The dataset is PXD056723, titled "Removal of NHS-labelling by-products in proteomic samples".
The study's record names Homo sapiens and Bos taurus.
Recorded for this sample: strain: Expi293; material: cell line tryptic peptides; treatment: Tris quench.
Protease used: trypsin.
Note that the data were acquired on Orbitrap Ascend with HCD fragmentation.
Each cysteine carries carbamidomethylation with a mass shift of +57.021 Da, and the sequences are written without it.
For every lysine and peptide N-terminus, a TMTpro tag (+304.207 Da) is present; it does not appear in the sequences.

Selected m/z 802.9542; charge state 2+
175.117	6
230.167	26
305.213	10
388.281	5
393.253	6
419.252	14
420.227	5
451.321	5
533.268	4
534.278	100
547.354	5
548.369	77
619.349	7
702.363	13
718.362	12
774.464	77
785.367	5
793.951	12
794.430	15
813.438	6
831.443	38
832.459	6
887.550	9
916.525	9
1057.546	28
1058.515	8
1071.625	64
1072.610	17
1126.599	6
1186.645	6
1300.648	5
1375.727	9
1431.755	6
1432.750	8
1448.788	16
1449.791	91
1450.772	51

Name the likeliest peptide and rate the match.
NDPSLPEPK
Match confidence: high

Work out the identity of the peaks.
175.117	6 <none>
230.167	26 <none>
305.213	10 <whole tag>
388.281	5 <none>
393.253	6 <none>
419.252	14 <b1+>
420.227	5 <none>
451.321	5 <y1+>
533.268	4 <none>
534.278	100 <b2+>
547.354	5 <none>
548.369	77 <y2+>
619.349	7 <none>
702.363	13 <none>
718.362	12 <b4+>
774.464	77 <y4+>
785.367	5 <none>
793.951	12 <prec-H2O++>
794.430	15 <prec-NH3++>
813.438	6 <b5-H2O+>
831.443	38 <b5+>
832.459	6 <none>
887.550	9 <y5+>
916.525	9 <none>
1057.546	28 <b7+>
1058.515	8 <none>
1071.625	64 <y7+>
1072.610	17 <none>
1126.599	6 <none>
1186.645	6 <y8+>
1300.648	5 <none>
1375.727	9 <none>
1431.755	6 <none>
1432.750	8 <none>
1448.788	16 <none>
1449.791	91 <none>
1450.772	51 <none>

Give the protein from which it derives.
Asparagine--tRNA ligase, cytoplasmic (NARS1, O43776, Homo sapiens), residues 105 to 113; the same sequence is also encoded elsewhere (other genes: 2).

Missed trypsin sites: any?
Missed cleavages: none.

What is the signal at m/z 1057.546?
The ion observed at m/z 1057.546 is b7+. It represents the first 7 residues (NDPSLPE), charge 1+.